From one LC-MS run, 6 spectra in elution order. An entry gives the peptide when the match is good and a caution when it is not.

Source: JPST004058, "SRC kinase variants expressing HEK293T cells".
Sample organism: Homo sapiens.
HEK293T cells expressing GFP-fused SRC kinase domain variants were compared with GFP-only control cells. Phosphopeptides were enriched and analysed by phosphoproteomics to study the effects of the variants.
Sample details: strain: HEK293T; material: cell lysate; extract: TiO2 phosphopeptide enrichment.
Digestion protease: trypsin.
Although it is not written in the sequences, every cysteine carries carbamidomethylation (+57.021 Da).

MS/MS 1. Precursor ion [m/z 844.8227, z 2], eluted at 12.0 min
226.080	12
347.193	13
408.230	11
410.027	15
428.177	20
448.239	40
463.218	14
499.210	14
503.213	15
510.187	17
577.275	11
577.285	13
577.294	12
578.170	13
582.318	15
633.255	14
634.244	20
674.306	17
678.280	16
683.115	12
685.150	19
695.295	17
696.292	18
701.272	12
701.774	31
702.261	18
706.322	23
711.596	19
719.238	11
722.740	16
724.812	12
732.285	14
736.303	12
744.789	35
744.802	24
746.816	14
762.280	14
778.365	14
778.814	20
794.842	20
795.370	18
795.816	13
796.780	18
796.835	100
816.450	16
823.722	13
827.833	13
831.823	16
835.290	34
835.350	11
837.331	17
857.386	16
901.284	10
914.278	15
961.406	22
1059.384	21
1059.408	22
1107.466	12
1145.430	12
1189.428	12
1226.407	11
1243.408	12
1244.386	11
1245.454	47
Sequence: Y(ph)GGSHYSSSGYSNSR (confidence 0.25); or YGGS(ph)HYSSSGYSNSR (confidence 0.20); or YGGSHY(ph)SSSGYSNSR (confidence 0.10); or another sequence or form (confidence 0.45)
Observed mass: 1687.631 Da
Interpreted peaks for the first candidate: 463.22 (y4), 857.39 (y8), 1107.47 (y10), 1226.41 (b11), 901.28 (b8-H2O)

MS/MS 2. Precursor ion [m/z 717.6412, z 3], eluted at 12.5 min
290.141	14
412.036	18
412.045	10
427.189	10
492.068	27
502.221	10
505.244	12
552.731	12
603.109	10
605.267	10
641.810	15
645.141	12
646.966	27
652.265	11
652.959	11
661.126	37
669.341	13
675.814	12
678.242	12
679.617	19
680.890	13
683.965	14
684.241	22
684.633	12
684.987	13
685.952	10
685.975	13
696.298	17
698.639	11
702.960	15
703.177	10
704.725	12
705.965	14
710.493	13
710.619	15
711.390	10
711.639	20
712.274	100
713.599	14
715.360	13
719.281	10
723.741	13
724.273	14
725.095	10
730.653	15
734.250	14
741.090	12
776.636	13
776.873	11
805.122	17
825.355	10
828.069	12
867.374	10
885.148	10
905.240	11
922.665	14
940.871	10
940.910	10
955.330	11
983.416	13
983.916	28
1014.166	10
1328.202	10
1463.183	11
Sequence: GQSQTS(ph)PDHRSDTSSPEVR (confidence 0.25); or GQSQTSPDHRSDTSS(ph)PEVR (confidence 0.20); or GQSQTSPDHRSDTS(ph)SPEVR (confidence 0.05); or another sequence or form (confidence 0.50)
Observed mass: 2149.902 Da
Interpreted peaks for the first candidate: 825.36 (y14²⁺), 983.42 (y17²⁺), 698.64 (y18³⁺), 502.22 (b5), 867.37 (y15-NH3²⁺), 684.99 (precursor-H3PO4³⁺), 711.64 (precursor-H2O³⁺), 983.92 (y17²⁺ iso1)

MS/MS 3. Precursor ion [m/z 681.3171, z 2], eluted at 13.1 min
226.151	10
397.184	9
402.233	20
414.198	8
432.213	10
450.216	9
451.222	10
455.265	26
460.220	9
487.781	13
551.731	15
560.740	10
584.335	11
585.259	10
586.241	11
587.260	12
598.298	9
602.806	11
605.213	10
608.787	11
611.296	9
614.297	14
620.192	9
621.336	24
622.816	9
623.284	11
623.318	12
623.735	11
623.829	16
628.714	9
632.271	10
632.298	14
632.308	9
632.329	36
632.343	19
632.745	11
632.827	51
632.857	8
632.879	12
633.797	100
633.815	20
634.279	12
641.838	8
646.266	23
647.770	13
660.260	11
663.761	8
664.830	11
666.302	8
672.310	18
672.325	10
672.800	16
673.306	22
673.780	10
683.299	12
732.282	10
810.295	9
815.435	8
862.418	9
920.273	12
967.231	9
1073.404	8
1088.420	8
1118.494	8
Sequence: RSHS(ph)PSIDGTPK (confidence 0.85); or another sequence or form (confidence 0.15)
Molecular formula: C53H89N18O22P; Share of listed intensity explained: 23%; Cleavages seen: 3 of 11; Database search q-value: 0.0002; Observed mass: 1360.620 Da; Stretches of unproven order: R1-S2, H3-S6, I7-D8, G9-K12
Interpreted peaks: 402.23 (y4), 1118.49 (y10), 732.28 (b6), 450.22 (b4-H3PO4), 862.42 (b8-H3PO4), 460.22 (b9-H3PO4²⁺), 632.33 (precursor-H3PO4²⁺), 672.31 (precursor-H2O²⁺), 672.80 (precursor-NH3²⁺), 632.83 (precursor-H3PO4²⁺ iso1), 673.31 (precursor-NH3²⁺ iso1)

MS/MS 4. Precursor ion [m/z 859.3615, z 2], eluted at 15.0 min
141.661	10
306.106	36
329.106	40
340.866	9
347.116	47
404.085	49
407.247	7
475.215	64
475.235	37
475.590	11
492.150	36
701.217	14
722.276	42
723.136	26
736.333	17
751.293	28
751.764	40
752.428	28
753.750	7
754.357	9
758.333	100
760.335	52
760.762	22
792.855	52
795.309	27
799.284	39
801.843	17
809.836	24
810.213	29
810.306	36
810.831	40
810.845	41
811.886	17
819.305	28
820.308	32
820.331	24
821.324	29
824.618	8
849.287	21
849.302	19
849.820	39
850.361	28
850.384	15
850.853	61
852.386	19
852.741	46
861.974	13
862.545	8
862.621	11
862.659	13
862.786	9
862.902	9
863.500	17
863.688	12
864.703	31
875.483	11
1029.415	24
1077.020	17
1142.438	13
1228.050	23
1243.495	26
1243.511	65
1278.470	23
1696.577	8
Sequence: SDSGKPYYY(ph)NSQTK (confidence 0.80); or another sequence or form (confidence 0.20)
Observed mass: 1716.708 Da
Interpreted peaks: 820.33 (y6), 1243.51 (y9), 758.33 (y12²⁺), 347.12 (b4), 475.22 (b5), 329.11 (b4-H2O), 850.36 (precursor-H2O²⁺), 850.85 (precursor-NH3²⁺)

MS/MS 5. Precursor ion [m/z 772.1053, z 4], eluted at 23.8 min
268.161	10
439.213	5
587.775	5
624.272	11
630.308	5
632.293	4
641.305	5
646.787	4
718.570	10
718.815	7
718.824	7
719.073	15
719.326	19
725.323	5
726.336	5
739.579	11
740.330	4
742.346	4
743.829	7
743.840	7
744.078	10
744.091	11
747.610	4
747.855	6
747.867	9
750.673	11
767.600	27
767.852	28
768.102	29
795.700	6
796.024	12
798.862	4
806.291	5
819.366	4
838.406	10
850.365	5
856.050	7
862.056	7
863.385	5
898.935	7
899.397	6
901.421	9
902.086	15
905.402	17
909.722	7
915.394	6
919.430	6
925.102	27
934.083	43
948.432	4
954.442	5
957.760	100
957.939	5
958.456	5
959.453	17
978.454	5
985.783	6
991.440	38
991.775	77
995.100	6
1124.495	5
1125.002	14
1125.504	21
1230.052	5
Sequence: LTASEQAHPQEPAESAHEPRLSAEY(ph)EK (confidence 0.60); or LTASEQAHPQEPAES(ph)AHEPRLSAEYEK (confidence 0.20); or LTASEQAHPQEPAESAHEPRLS(ph)AEYEK (confidence 0.05)
Observed mass: 3084.392 Da
Interpreted peaks for the first candidate: 806.29 (y6), 798.86 (y13²⁺), 863.39 (y14²⁺), 1124.50 (y19²⁺), 795.70 (y20³⁺), 819.37 (y21³⁺), 862.06 (y22³⁺), 934.08 (y24³⁺), 957.76 (y25³⁺), 718.57 (y25⁴⁺), 991.44 (y26³⁺), 743.83 (y26⁴⁺), 630.31 (b6), 838.41 (b8), 268.16 (b3-H2O), 587.78 (b11-H2O²⁺), 948.43 (b18-H2O²⁺), 747.61 (precursor-H3PO4⁴⁺), 767.60 (precursor-H2O⁴⁺), 767.85 (precursor-NH3⁴⁺), 718.82 (y25⁴⁺ iso1), 718.82 (y25⁴⁺ iso1), 719.07 (y25⁴⁺ iso2), 719.33 (y25⁴⁺ iso3), 744.08 (y26⁴⁺ iso1), 747.86 (precursor-H3PO4⁴⁺ iso1), 747.87 (precursor-H3PO4⁴⁺ iso1), 768.10 (precursor-NH3⁴⁺ iso1), 991.78 (y26³⁺ iso1)

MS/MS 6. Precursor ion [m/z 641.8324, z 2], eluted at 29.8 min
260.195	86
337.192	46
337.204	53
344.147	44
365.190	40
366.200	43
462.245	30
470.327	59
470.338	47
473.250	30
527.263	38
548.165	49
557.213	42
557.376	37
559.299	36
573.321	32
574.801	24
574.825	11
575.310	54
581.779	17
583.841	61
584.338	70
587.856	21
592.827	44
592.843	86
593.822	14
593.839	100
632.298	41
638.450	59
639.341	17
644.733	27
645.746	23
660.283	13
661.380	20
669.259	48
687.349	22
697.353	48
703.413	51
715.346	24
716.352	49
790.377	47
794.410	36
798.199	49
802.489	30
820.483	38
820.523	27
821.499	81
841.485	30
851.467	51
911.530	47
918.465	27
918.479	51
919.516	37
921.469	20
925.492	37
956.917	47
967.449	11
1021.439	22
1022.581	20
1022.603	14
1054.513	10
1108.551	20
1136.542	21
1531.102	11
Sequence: GLGHPPSS(ph)PLLK (confidence 0.75); or GLGHPPS(ph)SPLLK (confidence 0.25)
Observed mass: 1281.650 Da
Interpreted peaks for the first candidate: 260.20 (y2), 470.34 (y4), 918.47 (y8), 365.19 (b4), 462.25 (b5), 559.30 (b6), 1136.54 (b11), 820.48 (y8-H3PO4), 715.35 (b8-H3PO4), 925.49 (b10-H3PO4), 1108.55 (a11), 592.84 (precursor-H3PO4²⁺)